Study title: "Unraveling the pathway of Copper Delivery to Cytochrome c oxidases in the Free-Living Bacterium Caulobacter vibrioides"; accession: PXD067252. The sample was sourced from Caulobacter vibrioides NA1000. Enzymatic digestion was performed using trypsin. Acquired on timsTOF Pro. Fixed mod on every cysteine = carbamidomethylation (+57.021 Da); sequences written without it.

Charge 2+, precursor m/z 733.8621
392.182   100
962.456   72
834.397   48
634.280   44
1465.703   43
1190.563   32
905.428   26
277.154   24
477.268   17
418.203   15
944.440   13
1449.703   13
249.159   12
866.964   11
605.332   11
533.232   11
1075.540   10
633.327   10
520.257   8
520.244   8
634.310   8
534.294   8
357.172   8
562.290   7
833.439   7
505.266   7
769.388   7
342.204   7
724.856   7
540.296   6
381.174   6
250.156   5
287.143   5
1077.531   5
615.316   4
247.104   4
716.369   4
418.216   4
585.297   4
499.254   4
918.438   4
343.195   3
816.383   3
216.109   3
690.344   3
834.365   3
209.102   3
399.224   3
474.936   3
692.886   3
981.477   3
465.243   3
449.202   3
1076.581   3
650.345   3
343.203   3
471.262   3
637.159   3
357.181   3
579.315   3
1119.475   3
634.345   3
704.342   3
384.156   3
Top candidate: YLDLGATVTDGEGR
Posterior probability: 99%
Mods: none
Formula: C62H99N17O24
Calculated mass: 1465.7049 Da
Precursor mass error: +3.2 ppm
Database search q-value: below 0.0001
Protein match: Alpha2 macroglobulin domain-containing extracellular protein (CCNA_03686, A0A0H3CDR9)
Position in protein: 623-636
Protein's organism: Caulobacter vibrioides
Observed mass: 1465.710 Da
Fragment annotation: 418.20 is y4, 533.23 is y5, 634.28 is y6, 834.40 is y8, 905.43 is y9, 962.46 is y10, 1075.54 is y11, 1190.56 is y12, 277.15 is b2, 392.18 is b3, 505.27 is b4, 562.29 is b5, 633.33 is b6, 833.44 is b8, 816.38 is y8-H2O, 944.44 is y10-H2O, 615.32 is b6-H2O, 716.37 is b7-H2O, 249.16 is a2, 477.27 is a4, 534.29 is a5, 605.33 is a6, 724.86 is parent-H2O 2+, 342.20 is int. LDL, 399.22 is int. LDLG